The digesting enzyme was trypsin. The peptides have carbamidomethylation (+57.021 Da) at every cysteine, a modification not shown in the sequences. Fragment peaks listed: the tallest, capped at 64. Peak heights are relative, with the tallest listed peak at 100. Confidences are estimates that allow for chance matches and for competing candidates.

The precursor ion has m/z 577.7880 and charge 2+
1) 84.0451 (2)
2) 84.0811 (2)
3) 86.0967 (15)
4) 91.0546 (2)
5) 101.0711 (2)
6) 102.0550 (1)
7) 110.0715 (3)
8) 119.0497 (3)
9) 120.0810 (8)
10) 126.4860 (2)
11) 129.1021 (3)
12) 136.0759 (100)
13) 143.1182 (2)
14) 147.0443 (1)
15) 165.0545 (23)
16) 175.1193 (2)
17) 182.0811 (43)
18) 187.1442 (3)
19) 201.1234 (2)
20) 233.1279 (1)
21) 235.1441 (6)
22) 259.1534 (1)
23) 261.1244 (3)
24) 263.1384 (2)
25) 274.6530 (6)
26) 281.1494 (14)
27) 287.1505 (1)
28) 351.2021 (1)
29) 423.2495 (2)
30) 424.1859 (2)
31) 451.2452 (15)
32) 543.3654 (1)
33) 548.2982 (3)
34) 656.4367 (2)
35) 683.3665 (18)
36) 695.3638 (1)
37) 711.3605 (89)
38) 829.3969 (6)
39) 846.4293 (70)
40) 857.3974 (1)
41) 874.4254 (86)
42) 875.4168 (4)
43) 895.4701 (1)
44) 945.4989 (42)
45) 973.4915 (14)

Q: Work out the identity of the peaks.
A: Imm-F 120.0810, Imm-Y 136.0759, y1 182.0811, int. PY-CO 233.1279, int. PY 261.1244, y2-H2O 263.1384, b4^2 274.6530, y2 281.1494, b2-NH3 287.1505, a3 423.2495, int. PYY 424.1859, b3 451.2452, b4 548.2982, a5 683.3665, b5 711.3605, a6 846.4293, b6-NH3 857.3974, b6 874.4254, a7 945.4989, b7 973.4915

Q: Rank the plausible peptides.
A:
1. RFFPYYVY, near certain, 99%

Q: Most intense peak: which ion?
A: m/z 136.0759, ion Imm-Y, the immonium ion of tyrosine.

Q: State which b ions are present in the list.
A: b3, b4, b5, b6 and b7.

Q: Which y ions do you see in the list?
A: y1 and y2.